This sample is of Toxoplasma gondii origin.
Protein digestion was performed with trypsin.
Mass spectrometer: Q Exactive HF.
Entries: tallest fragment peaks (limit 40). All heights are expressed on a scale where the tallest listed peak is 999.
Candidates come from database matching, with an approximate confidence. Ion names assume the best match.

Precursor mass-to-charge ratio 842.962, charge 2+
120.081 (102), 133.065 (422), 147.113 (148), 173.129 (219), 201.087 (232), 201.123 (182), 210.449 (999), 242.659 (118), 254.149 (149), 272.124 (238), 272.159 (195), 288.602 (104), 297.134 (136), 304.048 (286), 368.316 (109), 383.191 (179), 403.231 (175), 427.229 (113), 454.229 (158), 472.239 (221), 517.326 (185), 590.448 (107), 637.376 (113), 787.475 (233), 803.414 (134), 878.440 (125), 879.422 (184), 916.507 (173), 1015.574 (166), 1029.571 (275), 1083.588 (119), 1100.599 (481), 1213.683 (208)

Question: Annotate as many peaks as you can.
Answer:
147.113 → y1
173.129 → a2
201.087 → int(AE)
201.123 → b2
254.149 → b3-H2O
272.124 → int(AEA)
272.159 → b3
383.191 → b4-H2O
427.229 → int(IANQ)
454.229 → b5-H2O
472.239 → b5
517.326 → y5
787.475 → y8
1029.571 → y10
1083.588 → y11-NH3
1100.599 → y11
1213.683 → y12

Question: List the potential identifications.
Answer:
  SLAEAIANQGNVGSLLK 0.99

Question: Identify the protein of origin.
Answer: P21-carboxy-terminal region-binding protein (TGME49_228490, S8F1L1), residues 119 to 135.